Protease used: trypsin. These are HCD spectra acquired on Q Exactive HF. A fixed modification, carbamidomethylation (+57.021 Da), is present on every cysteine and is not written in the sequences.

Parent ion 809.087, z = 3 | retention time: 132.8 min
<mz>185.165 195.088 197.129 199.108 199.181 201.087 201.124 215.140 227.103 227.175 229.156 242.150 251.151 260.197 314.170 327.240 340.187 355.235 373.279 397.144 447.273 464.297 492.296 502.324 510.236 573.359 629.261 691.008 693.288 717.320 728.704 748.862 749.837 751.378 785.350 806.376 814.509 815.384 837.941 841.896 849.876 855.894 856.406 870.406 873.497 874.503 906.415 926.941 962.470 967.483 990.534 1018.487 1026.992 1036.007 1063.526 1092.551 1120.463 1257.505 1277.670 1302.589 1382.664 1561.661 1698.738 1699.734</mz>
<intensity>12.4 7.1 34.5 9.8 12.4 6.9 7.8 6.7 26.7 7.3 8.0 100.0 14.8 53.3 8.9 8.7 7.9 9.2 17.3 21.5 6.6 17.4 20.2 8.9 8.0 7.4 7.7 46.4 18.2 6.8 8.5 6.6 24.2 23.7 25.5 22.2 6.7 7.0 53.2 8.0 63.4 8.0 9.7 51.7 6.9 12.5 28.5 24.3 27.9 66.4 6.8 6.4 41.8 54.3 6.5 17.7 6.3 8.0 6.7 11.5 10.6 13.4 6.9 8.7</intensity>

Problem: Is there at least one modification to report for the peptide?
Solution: No, none to report.

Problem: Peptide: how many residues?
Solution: 22 amino acid residues.

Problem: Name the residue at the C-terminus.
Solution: K, that is, lysine.

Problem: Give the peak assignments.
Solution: 260.197 (y2); 373.279 (y3); 502.324 (y4); 573.359 (y5); 814.509 (y7); 837.941 (y14++); 967.483 (y17++); 1036.007 (y18++); 1092.551 (y19++); 728.704 (y19+++); 242.150 (b3); 355.235 (b4); 492.296 (b5); 751.378 (b8); 748.862 (b14++); 806.376 (b15++); 870.406 (b16++); 926.941 (b17++); 962.470 (b18++); 1026.992 (b19++); 1018.487 (b19-NH3++); 327.240 (a4); 464.297 (a5); 195.088 (int HG); 199.181 (int II-CO); 201.087 (int AE); 227.175 (int II); 251.151 (int IH); 314.170 (int LAE); 397.144 (int HGSD)

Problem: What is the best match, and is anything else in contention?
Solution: AAVIHGSDLREMSEDQLAEIIK, confident